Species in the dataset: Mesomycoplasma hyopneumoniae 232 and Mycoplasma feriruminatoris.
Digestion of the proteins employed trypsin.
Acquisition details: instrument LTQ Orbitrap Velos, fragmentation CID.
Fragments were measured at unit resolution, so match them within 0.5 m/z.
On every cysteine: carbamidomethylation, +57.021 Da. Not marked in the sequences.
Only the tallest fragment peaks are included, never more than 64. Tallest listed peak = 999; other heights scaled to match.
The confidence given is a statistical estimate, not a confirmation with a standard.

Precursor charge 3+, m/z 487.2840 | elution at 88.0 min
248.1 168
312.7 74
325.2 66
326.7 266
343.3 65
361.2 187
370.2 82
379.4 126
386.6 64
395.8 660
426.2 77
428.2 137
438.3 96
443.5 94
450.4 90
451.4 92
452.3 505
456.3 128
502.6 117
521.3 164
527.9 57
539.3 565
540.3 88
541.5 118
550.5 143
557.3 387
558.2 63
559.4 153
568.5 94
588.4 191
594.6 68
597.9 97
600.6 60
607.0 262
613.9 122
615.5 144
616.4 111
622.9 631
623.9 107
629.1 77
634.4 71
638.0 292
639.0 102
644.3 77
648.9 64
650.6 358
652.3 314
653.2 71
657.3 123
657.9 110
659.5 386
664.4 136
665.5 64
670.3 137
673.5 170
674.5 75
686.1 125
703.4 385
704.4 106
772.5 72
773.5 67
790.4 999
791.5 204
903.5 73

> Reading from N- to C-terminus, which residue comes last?
Lysine, i.e. K.

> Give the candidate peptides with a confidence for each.
AASILTISDNLITK
Probability correct: 99%

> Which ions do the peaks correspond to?
248.1 = y2, 361.2 = y3, 588.4 = y5, 703.4 = y6, 790.4 = y7, 395.8 = y7 2+, 903.5 = y8, 452.3 = y8 2+, 559.4 = y10 2+, 659.5 = y12 2+, 456.3 = b5, 557.3 = b6, 670.3 = b7, 379.4 = b8 2+, 657.3 = b13 2+, 772.5 = y7-H2O, 325.2 = b4-H2O, 539.3 = b6-H2O, 326.7 = b7-H2O 2+, 370.2 = b8-H2O 2+, 541.5 = b11-H2O 2+, 597.9 = b12-H2O 2+, 550.5 = b11 2+ or y10-H2O 2+, 607.0 = b12 2+ or y11-H2O 2+, 540.3 = b6-H2O isotope, 558.2 = b6 isotope, 704.4 = y6 isotope, 791.5 = y7 isotope

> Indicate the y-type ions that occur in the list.
y2, y3, y5, y6, y7, y8, y10 and y12.

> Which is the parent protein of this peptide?
Uridine phosphorylase (deoD, Q601A5, Mesomycoplasma hyopneumoniae), residues 196 to 209.

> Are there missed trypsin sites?
No missed sites.

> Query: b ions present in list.
b5, b6, b7, b8 and b13.